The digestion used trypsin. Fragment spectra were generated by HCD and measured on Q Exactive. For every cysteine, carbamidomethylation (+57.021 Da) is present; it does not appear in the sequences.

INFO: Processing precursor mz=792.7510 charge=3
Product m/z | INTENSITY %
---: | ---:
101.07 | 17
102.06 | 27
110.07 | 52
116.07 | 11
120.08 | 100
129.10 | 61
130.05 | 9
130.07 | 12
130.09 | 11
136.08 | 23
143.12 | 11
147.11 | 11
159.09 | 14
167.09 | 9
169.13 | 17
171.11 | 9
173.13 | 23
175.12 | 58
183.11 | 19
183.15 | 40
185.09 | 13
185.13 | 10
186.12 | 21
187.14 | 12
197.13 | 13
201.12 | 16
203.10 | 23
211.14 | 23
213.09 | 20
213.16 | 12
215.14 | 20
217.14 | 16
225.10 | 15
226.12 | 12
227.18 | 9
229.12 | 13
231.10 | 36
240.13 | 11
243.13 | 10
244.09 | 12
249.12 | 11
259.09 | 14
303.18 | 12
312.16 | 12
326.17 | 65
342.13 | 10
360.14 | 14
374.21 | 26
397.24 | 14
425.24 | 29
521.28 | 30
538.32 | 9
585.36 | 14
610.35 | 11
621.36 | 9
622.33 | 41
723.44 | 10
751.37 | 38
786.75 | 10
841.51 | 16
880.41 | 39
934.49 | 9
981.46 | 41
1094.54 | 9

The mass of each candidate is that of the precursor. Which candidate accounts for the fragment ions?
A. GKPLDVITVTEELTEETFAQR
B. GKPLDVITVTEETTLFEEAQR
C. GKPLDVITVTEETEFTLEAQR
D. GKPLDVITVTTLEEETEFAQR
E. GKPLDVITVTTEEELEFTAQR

GKPLDVITVTEELTEETFAQR, choice A.

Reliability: almost certain
Peak annotations:
175.12	y1
303.18	y2
374.21	y3
521.28	y4
622.33	y5
751.37	y6
880.41	y7
981.46	y8
1094.54	y9
186.12	b2
610.35	b6
723.44	b7
786.75	prec-18^3
326.17	int. PLD
342.13	int. TEE-18
360.14	int. TEE
425.24	int. PLDV
538.32	int. PLDVI
101.07	imm Q
102.06	imm E
120.08	imm F